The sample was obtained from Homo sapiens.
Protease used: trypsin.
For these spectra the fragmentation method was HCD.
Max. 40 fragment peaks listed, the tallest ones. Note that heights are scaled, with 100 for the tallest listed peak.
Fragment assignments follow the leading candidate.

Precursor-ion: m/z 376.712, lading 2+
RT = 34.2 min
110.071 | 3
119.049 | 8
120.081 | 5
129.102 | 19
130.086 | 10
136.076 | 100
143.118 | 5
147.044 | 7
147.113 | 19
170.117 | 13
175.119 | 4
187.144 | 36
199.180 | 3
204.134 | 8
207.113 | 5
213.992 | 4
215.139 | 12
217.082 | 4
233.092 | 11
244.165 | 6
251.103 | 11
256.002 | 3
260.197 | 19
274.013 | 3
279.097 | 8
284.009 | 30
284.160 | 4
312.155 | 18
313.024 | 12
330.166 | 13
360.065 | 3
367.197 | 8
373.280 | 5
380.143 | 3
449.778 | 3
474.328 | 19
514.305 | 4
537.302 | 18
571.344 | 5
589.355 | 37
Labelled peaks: 147.113 is y(1); 260.197 is y(2); 373.280 is y(3); 474.328 is y(4); 589.355 is y(5); 279.097 is b(2); 380.143 is b(3); 129.102 is y(1)-H2O; 130.086 is y(1)-NH3; 571.344 is y(5)-H2O; 251.103 is a(2); 187.144 is internal TL-CO; 215.139 is internal TL; 217.082 is internal DT; 312.155 is internal DTL-H2O; 330.166 is internal DTL; 136.076 is imm Y
Possible sequences:
* YDTLLK	95%
Modifications: none
Formula: C35H57N7O11
Calculated monoisotopic mass: 751.4116 Da
Measured neutral mass: 751.409 Da